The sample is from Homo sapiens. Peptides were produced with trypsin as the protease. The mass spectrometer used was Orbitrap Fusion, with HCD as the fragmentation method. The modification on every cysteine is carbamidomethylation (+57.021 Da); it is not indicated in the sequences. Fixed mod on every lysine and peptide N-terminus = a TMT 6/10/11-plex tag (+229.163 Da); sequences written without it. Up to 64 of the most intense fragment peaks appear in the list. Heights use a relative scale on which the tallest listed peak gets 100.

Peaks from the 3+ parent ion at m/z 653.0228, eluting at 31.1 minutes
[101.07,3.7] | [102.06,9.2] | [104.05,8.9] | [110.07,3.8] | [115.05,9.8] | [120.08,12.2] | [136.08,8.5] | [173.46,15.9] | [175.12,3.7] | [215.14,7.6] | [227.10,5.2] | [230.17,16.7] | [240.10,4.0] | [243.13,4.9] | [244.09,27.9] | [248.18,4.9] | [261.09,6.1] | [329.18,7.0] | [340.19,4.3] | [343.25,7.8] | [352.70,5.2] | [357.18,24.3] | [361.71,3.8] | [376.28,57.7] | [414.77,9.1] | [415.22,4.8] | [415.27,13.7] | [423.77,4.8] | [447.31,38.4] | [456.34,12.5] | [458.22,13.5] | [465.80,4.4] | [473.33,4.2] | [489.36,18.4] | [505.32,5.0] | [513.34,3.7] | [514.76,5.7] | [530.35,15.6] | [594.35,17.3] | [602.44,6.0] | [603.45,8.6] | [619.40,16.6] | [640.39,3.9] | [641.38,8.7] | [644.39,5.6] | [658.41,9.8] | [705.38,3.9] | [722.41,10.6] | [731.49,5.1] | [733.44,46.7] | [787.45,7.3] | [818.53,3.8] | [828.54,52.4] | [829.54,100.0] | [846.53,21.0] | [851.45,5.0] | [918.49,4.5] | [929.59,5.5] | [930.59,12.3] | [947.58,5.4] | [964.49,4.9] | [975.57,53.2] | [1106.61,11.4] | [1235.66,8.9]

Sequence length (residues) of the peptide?
It has 12 residues.

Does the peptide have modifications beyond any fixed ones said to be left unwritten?
Yes. Modification list: oxidation on M10.

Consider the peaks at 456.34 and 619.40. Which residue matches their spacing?
Taking the difference yields 163.06, in agreement with tyrosine (Y), residue mass 163.06.

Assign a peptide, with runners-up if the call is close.
LLYNLEMEQM[Oxidation]AK
Match confidence: 99%

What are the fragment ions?
| m/z | ion |
|---|---|
| 376.28 | y1 |
| 975.57 | b6 |
| 733.44 | b4 |
| 447.31 | y2 |
| 357.18 | internal NLE |
| 846.53 | b5 |
| 594.35 | y3 |
| 230.17 | intact tag |
| 619.40 | b3 |
| 530.35 | y3-CH4SO |
| 456.34 | b2 |
| 1106.61 | b7 |
| 722.41 | y4 |
| 658.41 | y4-CH4SO |
| 102.06 | Imm-E |
| 104.05 | Imm-M |
| 1235.66 | b8 |
| 136.08 | Imm-Y |
| 343.25 | b1 |
| 787.45 | y5-CH4SO |
| 947.58 | a6 |
| 851.45 | y5 |
| 918.49 | y6-CH4SO |
| 705.38 | y4-NH3 |
| 361.71 | y4 2+ |
| 818.53 | a5 |
| 101.07 | Imm-Q |

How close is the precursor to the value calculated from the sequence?
We calculate m/z 653.0228, so the error is 0.0 ppm.

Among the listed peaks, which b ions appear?
b1, b2, b3, b4, b5, b6, b7 and b8.

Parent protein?
Brefeldin A-inhibited guanine nucleotide-exchange protein 1 (ARFGEF1, Q9Y6D6), residues 909 to 920; number of other genes with the same peptide: 1.